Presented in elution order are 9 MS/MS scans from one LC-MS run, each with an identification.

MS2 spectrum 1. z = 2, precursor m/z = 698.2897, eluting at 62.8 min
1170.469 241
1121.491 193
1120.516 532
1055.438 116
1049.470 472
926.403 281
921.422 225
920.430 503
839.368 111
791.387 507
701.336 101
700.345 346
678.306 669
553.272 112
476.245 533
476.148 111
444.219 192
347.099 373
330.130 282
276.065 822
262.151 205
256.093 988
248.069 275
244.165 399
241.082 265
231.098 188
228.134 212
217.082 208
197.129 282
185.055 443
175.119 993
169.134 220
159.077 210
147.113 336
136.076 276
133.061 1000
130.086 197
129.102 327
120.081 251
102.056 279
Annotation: 175.12 is y1, 476.25 is y4, 678.31 is y6, 791.39 is y7, 920.43 is y8, 1049.47 is y9, 1120.52 is y10, 276.07 is b2, 347.10 is b3, 476.15 is b4, 248.07 is a2, 330.13 is int. AEE, 102.06 is immonium E
Matches:
* DC(+57.02)AEEISDSVDR (99%)

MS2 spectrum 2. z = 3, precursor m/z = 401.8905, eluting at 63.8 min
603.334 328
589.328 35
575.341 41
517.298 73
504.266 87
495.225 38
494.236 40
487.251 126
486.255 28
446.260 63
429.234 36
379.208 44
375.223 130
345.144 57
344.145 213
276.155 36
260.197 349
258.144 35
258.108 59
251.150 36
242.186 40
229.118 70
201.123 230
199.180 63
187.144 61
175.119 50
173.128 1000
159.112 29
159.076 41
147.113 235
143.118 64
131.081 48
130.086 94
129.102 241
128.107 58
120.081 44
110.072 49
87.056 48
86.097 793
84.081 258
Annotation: 147.11 is y1, 260.20 is y2, 375.22 is y3, 446.26 is y4, 517.30 is y5, 487.25 is b5, 129.10 is y1-H2O, 130.09 is y1-NH3, 242.19 is y2-H2O, 429.23 is y4-NH3, 486.26 is y10-NH3++, 258.11 is int. AAD, 84.08 is immonium K-NH3, 86.10 is immonium L/I
Matches:
* KSVGDLSAADLK (99%)

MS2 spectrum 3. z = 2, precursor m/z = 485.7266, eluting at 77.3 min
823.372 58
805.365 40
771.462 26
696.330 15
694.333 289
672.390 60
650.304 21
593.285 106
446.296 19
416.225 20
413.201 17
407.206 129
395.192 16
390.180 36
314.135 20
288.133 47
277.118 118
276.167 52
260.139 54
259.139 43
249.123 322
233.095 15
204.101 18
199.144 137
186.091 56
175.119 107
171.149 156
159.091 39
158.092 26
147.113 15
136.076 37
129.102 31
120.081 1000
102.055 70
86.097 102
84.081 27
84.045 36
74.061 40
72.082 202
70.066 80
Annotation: 175.12 is y1, 276.17 is y2, 407.21 is y3, 593.29 is y4, 694.33 is y5, 823.37 is y6, 277.12 is b2, 158.09 is y1-NH3, 259.14 is y2-NH3, 390.18 is y3-NH3, 805.37 is y6-H2O, 249.12 is a2, 233.10 is int. MT, 260.14 is int. TW-CO, 288.13 is int. TW, 74.06 is immonium T, 84.05 is immonium E-H2O, 102.06 is immonium E, 120.08 is immonium F, 159.09 is immonium W
Matches:
* FETWMTR (99%)

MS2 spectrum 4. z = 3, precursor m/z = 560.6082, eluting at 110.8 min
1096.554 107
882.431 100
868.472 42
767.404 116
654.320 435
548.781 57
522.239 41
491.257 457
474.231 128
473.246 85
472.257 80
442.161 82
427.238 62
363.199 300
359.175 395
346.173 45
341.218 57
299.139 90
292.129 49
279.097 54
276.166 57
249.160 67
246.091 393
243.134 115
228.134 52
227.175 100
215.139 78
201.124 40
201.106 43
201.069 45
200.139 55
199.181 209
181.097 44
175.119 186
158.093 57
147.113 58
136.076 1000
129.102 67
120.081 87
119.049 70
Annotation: 175.12 is y1, 276.17 is y2, 363.20 is y3, 491.26 is y4, 654.32 is y5, 767.40 is y6, 882.43 is y7, 246.09 is b2, 359.18 is b3, 472.26 is b4, 158.09 is y1-NH3, 346.17 is y3-NH3, 473.25 is y4-H2O, 474.23 is y4-NH3, 199.18 is int. LI-CO, 200.14 is int. NL-CO, 227.18 is int. LI, 228.13 is int. NL, 279.10 is int. YD, 292.13 is int. YQ, 341.22 is int. NLI, 442.16 is int. YYD, 136.08 is immonium Y
Matches:
* MNLIYYDLYQSTR (99%)

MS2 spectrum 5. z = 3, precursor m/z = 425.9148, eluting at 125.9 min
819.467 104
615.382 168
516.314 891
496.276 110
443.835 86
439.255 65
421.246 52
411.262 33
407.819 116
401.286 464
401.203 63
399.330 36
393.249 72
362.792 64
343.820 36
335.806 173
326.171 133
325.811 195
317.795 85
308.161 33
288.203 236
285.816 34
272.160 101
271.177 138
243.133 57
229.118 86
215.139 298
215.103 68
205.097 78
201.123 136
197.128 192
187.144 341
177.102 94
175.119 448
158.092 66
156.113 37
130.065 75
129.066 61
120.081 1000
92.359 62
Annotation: 175.12 is y1, 288.20 is y2, 401.29 is y3, 516.31 is y4, 615.38 is y5, 819.47 is y7, 243.13 is b2, 158.09 is y1-NH3, 271.18 is y2-NH3, 326.17 is b3-H2O, 439.26 is b4-H2O, 496.28 is b5-H2O, 215.14 is a2, 177.10 is int. GF-CO, 201.12 is int. DL-CO, 205.10 is int. GF, 215.10 is int. VD, 229.12 is int. DL, 272.16 is int. TLG, 120.08 is immonium F
Matches:
* EITLGFVDLLR (99%)

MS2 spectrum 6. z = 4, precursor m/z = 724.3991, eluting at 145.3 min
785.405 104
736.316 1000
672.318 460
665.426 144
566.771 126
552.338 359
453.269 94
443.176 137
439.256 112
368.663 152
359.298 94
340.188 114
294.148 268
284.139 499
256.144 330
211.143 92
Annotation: 294.15 is y2, 736.32 is y6, 368.66 is y6++, 566.77 is y9++, 211.14 is b2, 453.27 is b4, 552.34 is b5, 665.43 is b6, 672.32 is y6-CH4SO, 785.41 is y7-CH4SO, 256.14 is int. PW-CO, 284.14 is int. PW, 340.19 is int. PIE, 439.26 is int. PIEV, 443.18 is int. PETD
Matches:
* IPIEVLLEATKPTLPFPWLPETDM(+15.99)K (90%)

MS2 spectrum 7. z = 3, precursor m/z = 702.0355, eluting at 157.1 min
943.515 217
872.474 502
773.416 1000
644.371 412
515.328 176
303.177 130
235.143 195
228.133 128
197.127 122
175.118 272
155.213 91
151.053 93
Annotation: 175.12 is y1, 303.18 is y2, 515.33 is y4, 644.37 is y5, 773.42 is y6, 872.47 is y7, 943.52 is y8, 235.14 is a2
Matches:
* YVEQLVASAEAAVEEVIQR (90%)

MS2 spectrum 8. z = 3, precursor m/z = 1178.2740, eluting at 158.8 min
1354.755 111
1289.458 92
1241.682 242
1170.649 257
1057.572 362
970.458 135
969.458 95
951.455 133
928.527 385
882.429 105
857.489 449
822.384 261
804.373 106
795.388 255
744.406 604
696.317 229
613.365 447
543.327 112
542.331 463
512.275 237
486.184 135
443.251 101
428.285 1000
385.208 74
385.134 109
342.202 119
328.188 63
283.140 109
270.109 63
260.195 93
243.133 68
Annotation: 260.20 is y2, 428.29 is y4, 542.33 is y5, 613.37 is y6, 744.41 is y7, 857.49 is y8, 928.53 is y9, 1057.57 is y10, 1170.65 is y11, 1241.68 is y12, 1354.76 is y13, 342.20 is b3, 443.25 is b4, 822.38 is b7, 969.46 is b8, 512.28 is b5-H2O, 804.37 is b7-H2O, 951.46 is b8-H2O, 243.13 is int. LE, 270.11 is int. PGD, 283.14 is int. ANP, 385.13 is int. PGDD, 385.21 is int. ALEA, 486.18 is int. PGDDT
Matches:
* DLLTSYEFPGDDTPIVSGSALLALEALMANPAIK (90%)

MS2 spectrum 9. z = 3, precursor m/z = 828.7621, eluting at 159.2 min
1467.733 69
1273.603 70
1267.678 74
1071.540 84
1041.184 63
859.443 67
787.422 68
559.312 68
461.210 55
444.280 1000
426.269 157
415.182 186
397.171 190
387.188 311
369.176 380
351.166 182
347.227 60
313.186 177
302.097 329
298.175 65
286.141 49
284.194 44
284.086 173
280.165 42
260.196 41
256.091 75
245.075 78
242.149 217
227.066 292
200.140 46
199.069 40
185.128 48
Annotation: 260.20 is y2, 347.23 is y3, 444.28 is y4, 559.31 is y5, 787.42 is y7, 1071.54 is y9, 245.08 is b2, 302.10 is b3, 415.18 is b4, 426.27 is y4-H2O, 227.07 is b2-H2O, 284.09 is b3-H2O, 397.17 is b4-H2O, 387.19 is a4, 185.13 is int. IA, 242.15 is int. IAG, 280.17 is int. PSL-H2O, 284.19 is int. GII, 286.14 is int. DGI, 298.18 is int. PSL, 313.19 is int. AGIA
Matches:
* EDGIIAGIALAEM(+15.99)IFHEVDPSLK (90%)

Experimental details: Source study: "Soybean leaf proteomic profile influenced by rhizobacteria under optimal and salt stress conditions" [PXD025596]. Species sampled: Glycine max. Conditions of this sample: material: leaf; setting: growth chamber, vermiculite; time: 28 days after planting. The proteins had been digested by trypsin. Note that the instrument was Q Exactive HF.